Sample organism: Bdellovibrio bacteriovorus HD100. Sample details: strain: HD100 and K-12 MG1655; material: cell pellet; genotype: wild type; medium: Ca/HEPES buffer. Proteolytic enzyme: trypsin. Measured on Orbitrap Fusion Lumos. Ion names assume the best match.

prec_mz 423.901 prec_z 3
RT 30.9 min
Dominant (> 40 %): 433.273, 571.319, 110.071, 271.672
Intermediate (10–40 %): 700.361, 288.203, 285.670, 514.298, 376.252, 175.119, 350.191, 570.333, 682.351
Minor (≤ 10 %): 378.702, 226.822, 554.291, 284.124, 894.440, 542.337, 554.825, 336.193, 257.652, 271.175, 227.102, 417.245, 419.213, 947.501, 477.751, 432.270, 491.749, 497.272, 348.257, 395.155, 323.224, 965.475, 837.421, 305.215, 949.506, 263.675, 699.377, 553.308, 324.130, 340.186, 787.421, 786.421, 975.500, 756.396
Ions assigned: imm. H at 110.07 | y1 at 175.12 | int(PE) at 227.10 | y4++ at 257.65 | y2-NH3 at 271.18 | int(EGP) at 284.12 | b3++ at 285.67 | y2 at 288.20 | tag ion at 305.22 | int(GHE) at 324.13 | int(PEL) at 340.19 | a1 at 348.26 | b4++ at 350.19 | b1 at 376.25 | b5++ at 378.70 | y3 at 417.25 | y7++ at 419.21 | b2 at 433.27 | b7++ at 491.75 | y4-NH3 at 497.27 | y4 at 514.30 | a3 at 542.34 | y5-H2O at 553.31 | y5-NH3 at 554.29 | b3 at 570.33 | y5 at 571.32 | y6-H2O at 682.35 | b4 at 699.38 | y6 at 700.36 | b5 at 756.40 | y7 at 837.42 | y8 at 894.44
What it could be:
1. [+304.2071]-AGHEGPELR: 99%
Chemical formula: C48[13C]7H89N15[15N]2O17 | Matched intensity: 84% | From protein: Uncharacterized protein (Bd0794, Q6MPQ3) | Observed mass: 1268.681 Da | Order not fixed by the main ion series: none